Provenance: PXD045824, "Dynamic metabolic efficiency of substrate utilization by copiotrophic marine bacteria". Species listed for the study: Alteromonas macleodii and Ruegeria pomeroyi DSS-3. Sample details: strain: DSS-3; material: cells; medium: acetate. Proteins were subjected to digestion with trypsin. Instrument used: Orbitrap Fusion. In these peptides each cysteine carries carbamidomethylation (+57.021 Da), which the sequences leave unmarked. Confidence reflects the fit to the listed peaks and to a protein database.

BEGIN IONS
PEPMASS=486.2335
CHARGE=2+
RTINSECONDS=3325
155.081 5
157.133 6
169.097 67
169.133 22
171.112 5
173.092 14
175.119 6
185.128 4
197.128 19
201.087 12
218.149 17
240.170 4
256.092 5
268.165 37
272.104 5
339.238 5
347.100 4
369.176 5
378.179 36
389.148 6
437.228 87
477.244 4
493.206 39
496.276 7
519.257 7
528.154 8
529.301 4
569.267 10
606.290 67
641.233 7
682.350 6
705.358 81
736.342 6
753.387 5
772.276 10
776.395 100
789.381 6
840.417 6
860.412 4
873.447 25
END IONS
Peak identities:
175.12 y1
569.27 y5
682.35 y6
753.39 y7
840.42 y8
272.10 b3-H2O
Likeliest peptide: MSALSGYSR
How sure: 90%
Chemical formula: C40H66N12O14S
Explained intensity: 5%
Bond coverage: 5 of 8
Taxon: Ruegeria pomeroyi
Apparently also in the isolation window: VPAVIDCAK/2 at m/z 486.76, with b2 197.13, y2 218.15, b3 268.17, y3 378.18, y4 493.21, y5 606.29, y6 705.36, y7 776.40, y8 873.45